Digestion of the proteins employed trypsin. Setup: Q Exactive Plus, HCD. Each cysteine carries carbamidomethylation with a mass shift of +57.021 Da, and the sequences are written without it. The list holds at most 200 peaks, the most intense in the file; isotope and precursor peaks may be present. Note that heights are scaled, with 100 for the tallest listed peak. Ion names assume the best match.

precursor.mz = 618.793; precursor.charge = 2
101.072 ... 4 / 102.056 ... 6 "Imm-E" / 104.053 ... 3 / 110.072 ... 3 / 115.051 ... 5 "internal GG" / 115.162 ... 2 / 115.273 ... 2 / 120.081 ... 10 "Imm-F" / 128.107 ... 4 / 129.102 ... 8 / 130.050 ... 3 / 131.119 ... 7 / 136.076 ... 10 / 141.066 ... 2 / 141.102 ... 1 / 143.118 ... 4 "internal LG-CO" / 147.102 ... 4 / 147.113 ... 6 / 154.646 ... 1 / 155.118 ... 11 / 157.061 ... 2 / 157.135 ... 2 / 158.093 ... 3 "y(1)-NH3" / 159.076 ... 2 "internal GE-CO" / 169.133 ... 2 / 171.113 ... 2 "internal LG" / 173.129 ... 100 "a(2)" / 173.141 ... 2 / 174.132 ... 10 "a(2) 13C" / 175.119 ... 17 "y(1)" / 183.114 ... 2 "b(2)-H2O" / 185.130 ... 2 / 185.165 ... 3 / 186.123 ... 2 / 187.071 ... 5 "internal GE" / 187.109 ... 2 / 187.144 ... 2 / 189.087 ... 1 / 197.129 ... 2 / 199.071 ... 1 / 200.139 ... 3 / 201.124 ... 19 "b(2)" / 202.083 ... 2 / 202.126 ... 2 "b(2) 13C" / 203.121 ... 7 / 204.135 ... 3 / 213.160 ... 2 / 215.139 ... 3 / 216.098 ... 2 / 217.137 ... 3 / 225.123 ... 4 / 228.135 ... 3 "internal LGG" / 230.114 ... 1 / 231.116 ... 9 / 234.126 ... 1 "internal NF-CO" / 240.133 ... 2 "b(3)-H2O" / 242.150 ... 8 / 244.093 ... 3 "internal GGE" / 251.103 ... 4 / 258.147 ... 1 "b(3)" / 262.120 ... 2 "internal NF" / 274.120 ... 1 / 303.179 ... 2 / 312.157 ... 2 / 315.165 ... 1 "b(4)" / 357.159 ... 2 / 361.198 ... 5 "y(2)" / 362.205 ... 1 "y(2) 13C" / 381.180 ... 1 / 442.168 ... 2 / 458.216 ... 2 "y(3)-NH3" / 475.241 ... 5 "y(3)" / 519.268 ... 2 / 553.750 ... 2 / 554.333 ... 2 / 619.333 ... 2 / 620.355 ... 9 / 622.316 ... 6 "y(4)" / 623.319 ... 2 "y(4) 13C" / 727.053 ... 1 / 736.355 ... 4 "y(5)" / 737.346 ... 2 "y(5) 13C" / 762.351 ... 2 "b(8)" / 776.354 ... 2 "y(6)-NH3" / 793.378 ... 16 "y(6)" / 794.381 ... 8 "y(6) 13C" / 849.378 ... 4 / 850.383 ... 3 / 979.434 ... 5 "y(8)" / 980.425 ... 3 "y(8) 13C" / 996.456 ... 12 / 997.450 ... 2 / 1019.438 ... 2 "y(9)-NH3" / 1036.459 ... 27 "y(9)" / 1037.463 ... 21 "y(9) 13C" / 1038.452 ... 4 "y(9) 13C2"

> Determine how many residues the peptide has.
A total of 11 residues.

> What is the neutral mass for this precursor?
Take the m/z, subtract 1.00728, multiply what remains by 2, and you get 1235.571 Da.

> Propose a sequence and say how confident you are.
SLGGEGNFNWR [0.99]

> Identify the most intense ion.
m/z 173.129 is a(2): the first 2 residues (SL), charge 1+, minus CO.

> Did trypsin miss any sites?
No missed sites.

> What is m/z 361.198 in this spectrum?
mz=361.198; ion=y(2); description=the last 2 residues (WR), charge 1+

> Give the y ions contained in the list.
y1, y2, y3, y4, y5, y6, y8 and y9.